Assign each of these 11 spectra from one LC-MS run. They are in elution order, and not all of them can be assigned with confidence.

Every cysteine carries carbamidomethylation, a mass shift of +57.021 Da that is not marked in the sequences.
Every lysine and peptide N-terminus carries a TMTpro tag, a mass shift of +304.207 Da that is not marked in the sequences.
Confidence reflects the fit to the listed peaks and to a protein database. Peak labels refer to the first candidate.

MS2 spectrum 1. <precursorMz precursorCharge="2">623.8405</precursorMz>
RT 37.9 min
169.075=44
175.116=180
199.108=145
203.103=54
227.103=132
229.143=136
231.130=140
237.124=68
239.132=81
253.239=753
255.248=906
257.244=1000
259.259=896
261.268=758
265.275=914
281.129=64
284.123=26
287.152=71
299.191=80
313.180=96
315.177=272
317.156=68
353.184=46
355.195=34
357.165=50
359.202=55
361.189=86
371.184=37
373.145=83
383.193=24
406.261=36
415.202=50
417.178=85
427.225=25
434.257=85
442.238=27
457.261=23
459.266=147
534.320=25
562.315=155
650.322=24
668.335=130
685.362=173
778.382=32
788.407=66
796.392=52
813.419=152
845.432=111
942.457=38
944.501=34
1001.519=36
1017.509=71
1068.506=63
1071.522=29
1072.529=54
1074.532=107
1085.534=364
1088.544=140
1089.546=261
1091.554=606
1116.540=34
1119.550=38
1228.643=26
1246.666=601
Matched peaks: y1 +R = 175.116, y5 = 459.266, y7 +PE = 685.362, y8 +Q = 813.419, b1 +E = 434.257, b2 +Q = 562.315, b4 +PE = 788.407, b5 +G = 845.432, b6 +V = 944.501, b7 +G = 1001.519, y5-17 = 442.238, y7-17 = 668.335, y8-17 = 796.392, a1 = 406.261, a2 = 534.320, precursor = 1246.666
Candidate: EQPEGVGAR (90%)
PTMs: only the fixed ones
Precursor error: +2.1 ppm
Source protein: Pirin (Pir, A0A061HUL9)
Precursor neutral mass: 1245.666 Da

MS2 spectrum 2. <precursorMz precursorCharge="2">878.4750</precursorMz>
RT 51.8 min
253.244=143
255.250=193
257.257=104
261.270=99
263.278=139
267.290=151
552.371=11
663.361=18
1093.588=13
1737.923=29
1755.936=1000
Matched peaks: y2 +TK = 552.371, y8 = 1093.588, b4 = 663.361, precursor = 1755.936
Candidate: EGTAPSANGDTK (60%)
Precursor neutral mass: 1754.935 Da

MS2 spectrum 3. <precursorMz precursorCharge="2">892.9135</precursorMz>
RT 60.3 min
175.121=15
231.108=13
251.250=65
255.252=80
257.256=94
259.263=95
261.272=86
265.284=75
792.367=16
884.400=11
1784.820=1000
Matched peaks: y1 +R = 175.121, y6 = 792.367, precursor-17^2 = 884.400, precursor = 1784.820
Candidate: ACQDVDECQLSR (60%)
Precursor neutral mass: 1783.812 Da

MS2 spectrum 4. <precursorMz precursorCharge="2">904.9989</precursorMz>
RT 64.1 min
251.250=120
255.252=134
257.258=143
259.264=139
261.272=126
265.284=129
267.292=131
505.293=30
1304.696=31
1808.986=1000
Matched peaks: y10 = 1304.696, b2 +AE = 505.293, precursor = 1808.986
Candidate: AEPAGPETTEAK (60%)
Precursor neutral mass: 1807.983 Da

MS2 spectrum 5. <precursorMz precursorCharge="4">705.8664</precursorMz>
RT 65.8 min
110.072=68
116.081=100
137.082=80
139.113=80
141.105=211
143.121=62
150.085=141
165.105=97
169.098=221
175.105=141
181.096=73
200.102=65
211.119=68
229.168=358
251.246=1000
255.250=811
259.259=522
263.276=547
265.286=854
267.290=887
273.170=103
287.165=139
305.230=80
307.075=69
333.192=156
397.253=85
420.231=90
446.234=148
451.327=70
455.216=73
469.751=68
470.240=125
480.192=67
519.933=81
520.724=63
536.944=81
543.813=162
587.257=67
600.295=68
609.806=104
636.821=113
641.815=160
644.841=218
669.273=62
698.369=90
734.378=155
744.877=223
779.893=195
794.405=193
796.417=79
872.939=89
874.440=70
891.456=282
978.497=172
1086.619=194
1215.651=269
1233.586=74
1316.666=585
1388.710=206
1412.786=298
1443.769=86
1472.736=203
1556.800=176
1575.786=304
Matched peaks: y5 = 600.295, y7 +PP = 794.405, y8 +P = 891.456, y8^2 = 446.234, y9 +S = 978.497, b8 = 1215.651, b9 +T = 1316.666, b11^2 +AT = 744.877, b12 +S = 1575.786, y4-17 = 455.216, y8-17 = 874.440, b12-17^2 = 779.893
Candidate: RAAQPEEETATSPAVSPPPQPAER (90%)
PTMs: only the fixed ones
Precursor error: -0.3 ppm
Source protein: Eukaryotic translation initiation factor 3 subunit B (Eif3b, A0A3L7HQ14)
Precursor neutral mass: 2819.436 Da

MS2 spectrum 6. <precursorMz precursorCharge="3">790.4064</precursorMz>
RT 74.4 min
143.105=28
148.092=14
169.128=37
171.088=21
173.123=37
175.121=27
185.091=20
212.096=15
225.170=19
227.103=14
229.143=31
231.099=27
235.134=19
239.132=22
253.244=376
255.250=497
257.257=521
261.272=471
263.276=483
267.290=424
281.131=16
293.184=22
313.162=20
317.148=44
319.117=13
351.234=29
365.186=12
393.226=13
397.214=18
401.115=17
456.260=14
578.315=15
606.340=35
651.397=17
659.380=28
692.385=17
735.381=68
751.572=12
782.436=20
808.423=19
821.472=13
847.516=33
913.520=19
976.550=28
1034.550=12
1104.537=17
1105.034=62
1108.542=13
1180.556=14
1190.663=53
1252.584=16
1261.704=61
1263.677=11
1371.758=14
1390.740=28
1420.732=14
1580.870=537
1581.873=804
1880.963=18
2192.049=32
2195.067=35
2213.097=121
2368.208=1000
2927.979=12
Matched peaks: y1 +R = 175.121, y4 +PPS = 456.260, y11 = 1190.663, y12 +A = 1261.704, y13 +E = 1390.740, b3 +DAS = 578.315, b19 = 2195.067, y6-17 = 692.385, y15-18^2 = 808.423
Candidate: DASSAQDEAPEALAPRPPSR (90%)
PTMs: only the fixed ones
Precursor error: +1.3 ppm
Precursor neutral mass: 2368.197 Da

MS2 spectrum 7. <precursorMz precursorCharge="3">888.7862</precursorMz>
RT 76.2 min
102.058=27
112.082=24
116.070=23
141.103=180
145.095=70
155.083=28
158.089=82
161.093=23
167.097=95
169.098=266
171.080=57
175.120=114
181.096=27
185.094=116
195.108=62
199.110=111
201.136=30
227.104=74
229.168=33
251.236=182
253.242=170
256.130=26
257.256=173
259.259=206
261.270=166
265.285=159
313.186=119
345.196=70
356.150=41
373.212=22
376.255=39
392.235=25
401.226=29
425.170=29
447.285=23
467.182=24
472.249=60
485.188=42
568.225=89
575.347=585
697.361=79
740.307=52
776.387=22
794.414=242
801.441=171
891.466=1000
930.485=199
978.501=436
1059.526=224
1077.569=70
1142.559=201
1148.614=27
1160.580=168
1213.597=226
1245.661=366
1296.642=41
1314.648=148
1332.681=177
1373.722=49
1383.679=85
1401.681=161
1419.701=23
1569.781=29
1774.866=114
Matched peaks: y1 +R = 175.120, y4 +PAE = 472.249, y6 +PQ = 697.361, y7 +P = 794.414, y8 +P = 891.466, y9 +S = 978.501, y10 +V = 1077.569, y11 +A = 1148.614, y12 +P = 1245.661, b1 +A = 376.255, b2 +A = 447.285, b3 +Q = 575.347, b5 +PE = 801.441, b6 +E = 930.485, b7 +E = 1059.526, b8 +T = 1160.580, b10 +AT = 1332.681, b11 +S = 1419.701, b8-18 = 1142.559, b9-18 = 1213.597, b10-18 = 1314.648, b11-18 = 1401.681, b13-18 = 1569.781, PA-28 internal = 141.103, PA internal = 169.098, SP internal = 185.094, PE internal = 227.104, SPA internal = 256.130, PEEE internal = 485.188
Candidate: AAQPEEETATSPAVSPPPQPAER (99%)
PTMs: only the fixed ones
Precursor error: +0.2 ppm
Source protein: Eukaryotic translation initiation factor 3 subunit B (Eif3b, A0A3L7HQ14)
Precursor neutral mass: 2663.337 Da

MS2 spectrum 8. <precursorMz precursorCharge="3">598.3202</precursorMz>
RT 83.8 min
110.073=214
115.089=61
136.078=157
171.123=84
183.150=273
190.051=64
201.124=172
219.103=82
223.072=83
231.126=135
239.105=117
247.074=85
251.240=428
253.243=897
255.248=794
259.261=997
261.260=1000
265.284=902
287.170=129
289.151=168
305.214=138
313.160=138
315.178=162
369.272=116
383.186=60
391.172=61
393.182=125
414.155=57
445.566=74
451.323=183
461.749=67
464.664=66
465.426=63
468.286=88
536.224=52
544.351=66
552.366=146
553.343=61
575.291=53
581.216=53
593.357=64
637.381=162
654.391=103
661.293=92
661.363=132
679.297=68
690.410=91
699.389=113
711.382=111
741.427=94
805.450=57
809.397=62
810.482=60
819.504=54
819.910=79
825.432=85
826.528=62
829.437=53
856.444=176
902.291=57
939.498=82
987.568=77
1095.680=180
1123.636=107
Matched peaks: y1 +K = 451.323, y2 +T = 552.366, b1 +Y = 468.286, b4 +EID = 825.432, Y immonium = 136.078, cleaved tag = 305.214
Candidate: YEIDTGEETK (90%)
PTMs: only the fixed ones
Precursor error: +0.0 ppm
Source protein: Heat shock 70 kDa protein 14 (Hspa14, A0A8C2LPY7)
Precursor neutral mass: 1791.939 Da

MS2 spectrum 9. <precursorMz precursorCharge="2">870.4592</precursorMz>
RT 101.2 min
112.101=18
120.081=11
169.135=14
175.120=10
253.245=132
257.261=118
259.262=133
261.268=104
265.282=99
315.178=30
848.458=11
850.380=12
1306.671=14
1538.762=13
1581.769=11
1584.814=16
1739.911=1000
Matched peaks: y1 +R = 175.120, y11 = 1306.671, precursor = 1739.911, F immonium = 120.081
Candidate: EQETPVFTELSR (60%)
Precursor neutral mass: 1738.904 Da

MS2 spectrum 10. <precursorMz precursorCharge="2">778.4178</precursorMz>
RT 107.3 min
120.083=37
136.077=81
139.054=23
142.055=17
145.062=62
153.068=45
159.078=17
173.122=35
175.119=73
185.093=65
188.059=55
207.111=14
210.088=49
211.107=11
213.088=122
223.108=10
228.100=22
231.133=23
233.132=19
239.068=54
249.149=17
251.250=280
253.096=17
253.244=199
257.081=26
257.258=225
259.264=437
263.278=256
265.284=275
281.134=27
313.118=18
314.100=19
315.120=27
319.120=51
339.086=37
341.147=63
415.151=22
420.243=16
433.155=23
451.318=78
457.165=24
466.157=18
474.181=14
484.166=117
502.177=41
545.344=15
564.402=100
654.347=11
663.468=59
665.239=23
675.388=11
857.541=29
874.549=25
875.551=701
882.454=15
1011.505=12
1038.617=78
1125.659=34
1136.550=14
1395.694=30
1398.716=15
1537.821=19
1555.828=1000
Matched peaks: y1 +R = 175.119, y5 = 545.344, b1 +D = 420.243, b3 +SF = 654.347, b5 +VE = 882.454, b6 +E = 1011.505, precursor = 1555.828, F immonium = 120.083
Candidate: DSFVEEGSILR (90%)
PTMs: only the fixed ones
Precursor error: -0.2 ppm
Precursor neutral mass: 1554.821 Da

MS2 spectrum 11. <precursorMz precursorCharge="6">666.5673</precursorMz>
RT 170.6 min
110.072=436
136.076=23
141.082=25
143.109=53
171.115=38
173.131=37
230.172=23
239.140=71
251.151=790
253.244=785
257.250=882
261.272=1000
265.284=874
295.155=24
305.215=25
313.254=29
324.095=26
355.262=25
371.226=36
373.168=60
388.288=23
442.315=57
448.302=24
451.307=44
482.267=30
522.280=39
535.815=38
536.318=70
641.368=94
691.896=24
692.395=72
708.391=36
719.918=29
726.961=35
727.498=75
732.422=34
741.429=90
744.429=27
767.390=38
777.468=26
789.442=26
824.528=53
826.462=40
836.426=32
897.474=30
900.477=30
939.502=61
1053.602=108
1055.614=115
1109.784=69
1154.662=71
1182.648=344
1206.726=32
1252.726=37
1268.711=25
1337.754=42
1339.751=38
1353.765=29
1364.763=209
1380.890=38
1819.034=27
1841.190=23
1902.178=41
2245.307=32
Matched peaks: y2^2 +KK = 442.315, y4 +LL = 1109.784, y7 +AAE = 1380.890, y12 = 1902.178, b5 = 1182.648, b6^2 +V = 641.368, b7^2 +T = 691.896, b8^2 +V = 741.429, b7-18 = 1364.763, b8-18^2 = 732.422, b9-17^2 = 789.442, a5 = 1154.662, H immonium = 110.072, cleaved tag = 305.215
Candidate: SKDDQVTVIGAGVTLHEALAAAELLKK (90%)
PTMs: only the fixed ones
Precursor error: -0.5 ppm
Source protein: Transketolase (Tkt, G3GUU5)
Precursor neutral mass: 3993.360 Da

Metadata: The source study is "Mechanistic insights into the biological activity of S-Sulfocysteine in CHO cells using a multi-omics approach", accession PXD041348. organism=Cricetulus griseus. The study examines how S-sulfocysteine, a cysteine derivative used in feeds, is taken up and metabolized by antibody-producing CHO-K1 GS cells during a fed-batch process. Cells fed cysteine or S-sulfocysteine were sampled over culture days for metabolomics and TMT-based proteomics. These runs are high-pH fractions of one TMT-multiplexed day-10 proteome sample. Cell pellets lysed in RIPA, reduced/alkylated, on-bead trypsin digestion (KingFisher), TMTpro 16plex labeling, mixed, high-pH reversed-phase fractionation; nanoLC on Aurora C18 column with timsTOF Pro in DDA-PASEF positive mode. Sample details: run type: fraction series; strain: CHO-K1 GS; material: cells; extract: tryptic peptides, high pH reversed-phase fraction; fraction: fraction 1. Digestion enzyme: trypsin. Tandem mass spectra were obtained on timsTOF Pro.